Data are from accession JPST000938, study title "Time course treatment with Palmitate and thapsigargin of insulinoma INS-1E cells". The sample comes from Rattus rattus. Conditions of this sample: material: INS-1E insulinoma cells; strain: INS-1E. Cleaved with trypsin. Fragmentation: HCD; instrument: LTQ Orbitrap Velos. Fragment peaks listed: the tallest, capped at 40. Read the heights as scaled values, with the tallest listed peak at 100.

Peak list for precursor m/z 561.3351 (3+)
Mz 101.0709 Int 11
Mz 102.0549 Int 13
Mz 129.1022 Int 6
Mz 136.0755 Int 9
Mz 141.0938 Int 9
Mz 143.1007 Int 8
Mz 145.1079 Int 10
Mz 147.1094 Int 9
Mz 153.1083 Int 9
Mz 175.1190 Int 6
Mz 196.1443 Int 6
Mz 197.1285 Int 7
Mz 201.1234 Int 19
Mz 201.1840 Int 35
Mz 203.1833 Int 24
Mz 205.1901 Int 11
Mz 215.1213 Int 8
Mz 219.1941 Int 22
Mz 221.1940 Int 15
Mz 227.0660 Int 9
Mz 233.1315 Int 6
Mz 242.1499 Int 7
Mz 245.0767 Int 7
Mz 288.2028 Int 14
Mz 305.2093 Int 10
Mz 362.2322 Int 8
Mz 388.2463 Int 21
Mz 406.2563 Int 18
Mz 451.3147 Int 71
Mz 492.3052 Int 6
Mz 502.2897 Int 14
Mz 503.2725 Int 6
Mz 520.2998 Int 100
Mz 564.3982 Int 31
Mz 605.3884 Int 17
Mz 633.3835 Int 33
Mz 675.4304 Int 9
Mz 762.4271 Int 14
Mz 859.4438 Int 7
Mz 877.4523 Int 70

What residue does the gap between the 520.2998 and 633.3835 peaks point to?
With a residue mass of 113.0841, leucine or isoleucine (L/I) matches the gap of 113.0837.

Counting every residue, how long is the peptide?
The peptide is 9 residues long.

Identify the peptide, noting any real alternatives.
[+304.2054]-TNIEDLQIK[+304.2054] [very strong]

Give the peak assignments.
Imm-Q 101.07; Imm-E 102.05; internal ED-H2O 227.07; internal LQ 242.15; internal ED 245.08; intact tag 305.21; b1 406.26; y1 451.31; a2 492.31; b2-H2O 502.29; b2-NH3 503.27; b2 520.30; y2 564.40; a3 605.39; b3 633.38; y3-NH3 675.43; b4 762.43; b5-H2O 859.44; b5 877.45

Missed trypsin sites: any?
Missed cleavages: none.